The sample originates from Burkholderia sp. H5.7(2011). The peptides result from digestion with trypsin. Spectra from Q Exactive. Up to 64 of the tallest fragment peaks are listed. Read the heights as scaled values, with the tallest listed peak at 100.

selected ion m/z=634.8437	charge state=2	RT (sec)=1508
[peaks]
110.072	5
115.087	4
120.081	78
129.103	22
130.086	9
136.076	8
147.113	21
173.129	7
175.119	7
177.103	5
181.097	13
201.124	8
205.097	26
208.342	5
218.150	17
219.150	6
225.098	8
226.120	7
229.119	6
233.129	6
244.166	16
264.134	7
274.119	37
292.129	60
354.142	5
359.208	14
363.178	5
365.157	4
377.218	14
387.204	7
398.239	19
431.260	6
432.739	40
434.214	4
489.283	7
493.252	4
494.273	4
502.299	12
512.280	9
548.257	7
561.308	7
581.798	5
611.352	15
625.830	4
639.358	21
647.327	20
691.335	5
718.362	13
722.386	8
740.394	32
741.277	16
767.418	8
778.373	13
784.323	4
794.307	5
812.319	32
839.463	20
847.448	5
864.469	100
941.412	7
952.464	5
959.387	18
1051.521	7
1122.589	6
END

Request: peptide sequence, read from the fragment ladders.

The precursor, m/z 634.8437 with charge state 2+, has neutral mass 1267.673 Da.

y ladder as read from the C-terminus, with water plus a proton (19.018) as the base:
y1 147.113: +128.095 = K
y2 218.150: +71.037 = A
y4 431.260: +213.110 = a gap that could be G + R, or N + V
y5 502.299: +71.039 = A
y6 639.358: +137.059 = H
y7 767.418: +128.060 = Q
y8 864.469: +97.051 = P
The last y ion falls 404.21 short of MH+, which corresponds to a stretch of undetermined residues

Starting from a proton (1.007), the b series reads from the N-terminus:
b2 205.097: +204.090 = a gap that could be F + G
b3 292.129: +87.032 = S
b ion 952.464: +660.335 = a stretch of undetermined residues
From the last b ion up to MH+ less water: 298.21 = a stretch of undetermined residues

From b 292.129, y 864.469 and the neutral mass: 113.09 = L/I
From b 952.464, y 431.260 and the neutral mass: 114.04 = N
From b 952.464, y 218.150 and the neutral mass: 99.07 = V

From these steps alone: [204.090 Da]SLPQHANVAK. I and L are not distinguished.

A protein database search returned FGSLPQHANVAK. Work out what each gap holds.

Gap 204.090 -> FG (204.090)
Peptide mass: 1267.667 Da (calculated).

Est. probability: 99%
Peak annotations: 110.072: H immonium; 120.081: F immonium; 129.103: y1-H2O; 130.086: y1-NH3; 147.113: y1; 177.103: a2; 201.124: y2-NH3; 205.097: b2; 218.150: y2; 226.120: internal PQ; 264.134: a3; 274.119: b3-H2O; 292.129: b3; 363.178: internal PQH; 387.204: b4-H2O; 431.260: y4; 432.739: y8²⁺; 434.214: internal PQHA; 489.283: y9²⁺; 502.299: y5; 548.257: internal PQHAN; 561.308: y11²⁺; 639.358: y6; 647.327: internal PQHANV; 767.418: y7; 847.448: y8-NH3; 864.469: y8; 952.464: b9